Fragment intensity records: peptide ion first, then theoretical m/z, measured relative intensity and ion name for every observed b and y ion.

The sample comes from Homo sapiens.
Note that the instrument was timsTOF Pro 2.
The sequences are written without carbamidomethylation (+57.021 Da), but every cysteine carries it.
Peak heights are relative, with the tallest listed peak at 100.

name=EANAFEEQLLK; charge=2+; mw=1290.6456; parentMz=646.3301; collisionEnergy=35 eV
mass/charge	INTENSITY	annotation
260.20	9.5	y2
373.28	65.8	y3
386.17	35.4	b4
501.34	70.4	y4
533.24	46.4	b5
630.38	47.5	y5
759.42	100.0	y6
791.32	35.7	b7
906.49	68.5	y7
977.53	3.8	y8
1032.46	46.8	b9
1091.57	25.5	y9

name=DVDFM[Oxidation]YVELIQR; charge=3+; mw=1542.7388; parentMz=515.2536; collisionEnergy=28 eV
mass/charge	INTENSITY	annotation
330.13	84.1	b3
416.26	65.6	y3
477.20	71.3	b4
529.35	60.5	y4
534.28	44.6	y8++
624.23	100.0	b5
658.39	95.6	y5
757.46	32.5	y6
787.30	59.9	b6
920.52	82.2	y7
1015.41	79.0	b8

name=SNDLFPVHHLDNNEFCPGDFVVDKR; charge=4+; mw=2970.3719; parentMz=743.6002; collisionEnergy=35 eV
mass/charge	INTENSITY	annotation
303.21	65.0	y2
317.11	62.1	b3
430.19	76.9	b4
439.74	82.8	y7++
516.78	66.5	y9++
517.31	92.1	y4
577.26	49.3	b5
596.79	83.3	y10++
616.38	66.0	y5
670.33	87.2	y11++
752.35	100.0	b13++
763.45	70.5	y6
816.87	70.5	b14++
848.89	32.5	y14++
878.47	59.6	y7
935.49	49.8	y8
970.42	44.3	b16++
1032.55	83.3	y9
1100.01	44.8	y18++
1178.51	65.0	b20++
1275.61	23.6	b11
1335.09	66.0	b23++

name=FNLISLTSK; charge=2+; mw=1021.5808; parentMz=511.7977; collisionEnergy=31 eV
mass/charge	INTENSITY	annotation
234.14	12.1	y2
262.12	38.7	b2
335.19	45.2	y3
375.20	41.2	b3
448.28	28.6	y4
535.31	77.9	y5
648.39	100.0	y6
688.40	29.4	b6
761.48	35.7	y7
875.52	34.9	y8

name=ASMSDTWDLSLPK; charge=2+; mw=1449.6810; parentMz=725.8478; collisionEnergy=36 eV
mass/charge	INTENSITY	annotation
244.17	86.2	y2
357.25	91.9	y3
377.15	80.0	b4
444.28	78.8	y4
492.18	100.0	b5
557.37	85.6	y5
672.39	49.4	y6
858.47	54.4	y7
959.52	76.3	y8
1007.41	54.4	b9
1074.55	67.5	y9
1161.58	45.6	y10
1207.53	93.8	b11
1292.62	52.5	y11

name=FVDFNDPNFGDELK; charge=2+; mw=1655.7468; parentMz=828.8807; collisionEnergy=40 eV
mass/charge	INTENSITY	annotation
362.17	100.0	b3
389.24	35.5	y3
504.27	41.1	y4
509.24	33.1	b4
561.29	44.1	y5
623.28	32.8	b5
708.36	40.2	y6
738.31	40.8	b6
919.45	51.2	y8
1034.48	30.5	y9
1148.52	22.5	y10
1295.59	58.6	y11

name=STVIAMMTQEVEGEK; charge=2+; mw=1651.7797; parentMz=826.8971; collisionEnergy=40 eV
mass/charge	INTENSITY	annotation
288.16	79.8	b3
333.18	94.8	y3
401.24	82.4	b4
462.22	62.7	y4
472.28	100.0	b5
561.29	52.3	y5
603.32	82.9	b6
690.33	48.2	y6
734.36	52.8	b7
818.39	82.4	y7
835.41	76.2	b8
919.44	29.0	y8
1050.48	49.2	y9
1181.52	61.7	y10
1252.55	34.7	y11
1320.62	44.0	b12
1365.64	47.7	y12

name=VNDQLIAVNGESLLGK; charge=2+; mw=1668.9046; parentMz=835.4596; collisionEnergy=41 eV
mass/charge	INTENSITY	annotation
204.13	40.4	y2
214.12	21.4	b2
317.22	36.0	y3
329.15	18.7	b3
457.20	100.0	b4
517.33	31.4	y5
570.29	59.9	b5
646.38	35.8	y6
683.37	65.6	b6
703.40	28.2	y7
754.41	14.6	b7
817.44	29.3	y8
853.48	45.5	b8
916.51	24.7	y9
967.52	30.3	b9
987.55	23.9	y10
1100.63	55.6	y11
1213.72	31.7	y12
1240.62	24.7	b12
1341.77	13.3	y13
1456.80	32.8	y14